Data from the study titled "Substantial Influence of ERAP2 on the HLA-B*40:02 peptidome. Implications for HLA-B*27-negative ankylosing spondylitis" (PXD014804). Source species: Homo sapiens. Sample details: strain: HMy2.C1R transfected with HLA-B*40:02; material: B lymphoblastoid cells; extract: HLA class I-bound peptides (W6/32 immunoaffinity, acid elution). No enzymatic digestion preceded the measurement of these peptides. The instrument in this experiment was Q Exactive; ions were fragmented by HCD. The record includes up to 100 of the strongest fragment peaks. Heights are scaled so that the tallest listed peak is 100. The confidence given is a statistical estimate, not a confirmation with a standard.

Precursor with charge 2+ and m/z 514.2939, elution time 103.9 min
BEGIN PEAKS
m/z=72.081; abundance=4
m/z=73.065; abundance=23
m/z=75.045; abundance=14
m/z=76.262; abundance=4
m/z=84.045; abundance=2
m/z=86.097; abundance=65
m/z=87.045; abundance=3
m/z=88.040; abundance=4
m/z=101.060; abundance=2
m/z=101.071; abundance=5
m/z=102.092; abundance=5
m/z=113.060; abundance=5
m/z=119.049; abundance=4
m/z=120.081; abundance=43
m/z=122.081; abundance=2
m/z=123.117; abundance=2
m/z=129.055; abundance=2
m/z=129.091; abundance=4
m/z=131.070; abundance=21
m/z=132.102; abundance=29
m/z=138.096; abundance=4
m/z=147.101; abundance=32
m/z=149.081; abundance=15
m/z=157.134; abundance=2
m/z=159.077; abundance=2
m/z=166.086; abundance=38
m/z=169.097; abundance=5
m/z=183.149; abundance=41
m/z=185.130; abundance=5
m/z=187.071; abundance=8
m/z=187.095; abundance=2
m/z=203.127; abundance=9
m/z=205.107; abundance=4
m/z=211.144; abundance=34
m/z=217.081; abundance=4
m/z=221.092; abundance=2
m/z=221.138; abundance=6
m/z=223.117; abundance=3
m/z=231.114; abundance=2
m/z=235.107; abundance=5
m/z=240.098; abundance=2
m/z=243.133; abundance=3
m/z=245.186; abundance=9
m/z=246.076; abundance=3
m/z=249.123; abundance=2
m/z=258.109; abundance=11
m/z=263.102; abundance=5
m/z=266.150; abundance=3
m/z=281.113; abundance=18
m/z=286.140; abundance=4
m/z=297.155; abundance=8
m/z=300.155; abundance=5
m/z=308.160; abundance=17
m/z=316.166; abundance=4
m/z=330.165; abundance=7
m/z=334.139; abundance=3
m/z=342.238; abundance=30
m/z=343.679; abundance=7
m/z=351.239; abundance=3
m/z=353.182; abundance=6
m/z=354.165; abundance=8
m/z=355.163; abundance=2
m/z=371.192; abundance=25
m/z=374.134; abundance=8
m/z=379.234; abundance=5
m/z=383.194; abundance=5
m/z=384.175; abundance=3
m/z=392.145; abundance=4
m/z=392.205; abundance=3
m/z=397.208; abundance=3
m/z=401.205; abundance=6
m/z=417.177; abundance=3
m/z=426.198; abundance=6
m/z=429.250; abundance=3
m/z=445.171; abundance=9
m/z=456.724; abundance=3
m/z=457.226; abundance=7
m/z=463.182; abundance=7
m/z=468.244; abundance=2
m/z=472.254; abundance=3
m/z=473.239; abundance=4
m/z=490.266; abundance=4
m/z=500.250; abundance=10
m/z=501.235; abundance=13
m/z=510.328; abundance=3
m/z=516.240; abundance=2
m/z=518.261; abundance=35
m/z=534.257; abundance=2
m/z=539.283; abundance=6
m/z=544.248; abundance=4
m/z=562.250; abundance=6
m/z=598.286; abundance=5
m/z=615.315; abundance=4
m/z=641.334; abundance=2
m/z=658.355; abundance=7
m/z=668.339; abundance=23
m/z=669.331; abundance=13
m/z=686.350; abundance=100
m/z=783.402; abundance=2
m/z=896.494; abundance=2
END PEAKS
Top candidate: QELFPAPIL
Estimated confidence: secure, 99%
PTMs: none; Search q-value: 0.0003; Neutral mass: 1026.573 Da; Order not shown by the fragments: Q1-E2
Assignments:
immonium E-H2O	84.045
immonium L/I	86.097
a1	101.071
immonium F	120.081
y1	132.102
int PA	169.097
int PI-CO	183.149
int PI	211.144
b2-H2O	240.098
int EL	243.133
y2	245.186
b2	258.109
int PAP	266.150
int FPA	316.166
y3	342.238
b3-H2O	353.182
b3-NH3	354.165
b3	371.192
int PAPI	379.234
int LFPA	429.250
a4	490.266
b4-H2O	500.250
b4-NH3	501.235
y5	510.328
b4	518.261
b5-NH3	598.286
b5	615.315
a6	658.355
b6-H2O	668.339
b6-NH3	669.331
b6	686.350
b7	783.402
b8	896.494